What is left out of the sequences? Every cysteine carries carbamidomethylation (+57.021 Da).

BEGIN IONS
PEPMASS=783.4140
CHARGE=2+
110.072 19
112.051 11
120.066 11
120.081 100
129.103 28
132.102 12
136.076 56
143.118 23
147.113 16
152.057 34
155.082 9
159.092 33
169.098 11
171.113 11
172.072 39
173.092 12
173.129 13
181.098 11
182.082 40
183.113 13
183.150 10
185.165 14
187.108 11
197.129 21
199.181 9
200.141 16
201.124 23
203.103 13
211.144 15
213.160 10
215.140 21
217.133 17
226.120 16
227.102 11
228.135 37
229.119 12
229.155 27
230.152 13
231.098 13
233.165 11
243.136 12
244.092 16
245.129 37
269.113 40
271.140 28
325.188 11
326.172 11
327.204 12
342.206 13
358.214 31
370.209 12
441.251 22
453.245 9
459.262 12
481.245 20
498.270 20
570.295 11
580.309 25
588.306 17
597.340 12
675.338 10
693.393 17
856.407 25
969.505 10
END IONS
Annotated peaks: 182.082 [y1 +Y], 269.113 [y2 +S], 856.407 [y7], 969.505 [y8 +I], 172.072 [b2 +GN], 271.140 [b3 +V], 498.270 [b5 +QV], 597.340 [b6 +V], 481.245 [b5-NH3], 580.309 [b6-NH3], 693.393 [b7-NH3], 327.204 [int VQV], 358.214 [int IPF], 459.262 [int PFLT], 588.306 [int PFLTE], 675.338 [int PFLTES], 120.081 [Imm-F], 136.076 [Imm-Y]
First choice: GNVQVVIPFLTESY (very high, 98%)
PTMs: none; Formula: C73H112N16O22; Calculated mass: 1564.8137 Da; Precursor error: -0.2 ppm; Explained intensity: 41%; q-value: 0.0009; Protein match: Ubiquitin-like modifier-activating enzyme 1 (Uba1, Q02053); Precursor neutral mass: 1564.813 Da; Order not fixed by the main ion series: G1-N2, Q4-V5, P8-E12

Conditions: The sample analysed here came from Mus musculus. Sample details: strain: NOD; material: pancreatic islets. Proteolytic enzyme: trypsin. Analysis was carried out on timsTOF. The software merged each recognised isotope cluster into one peak at charge 1.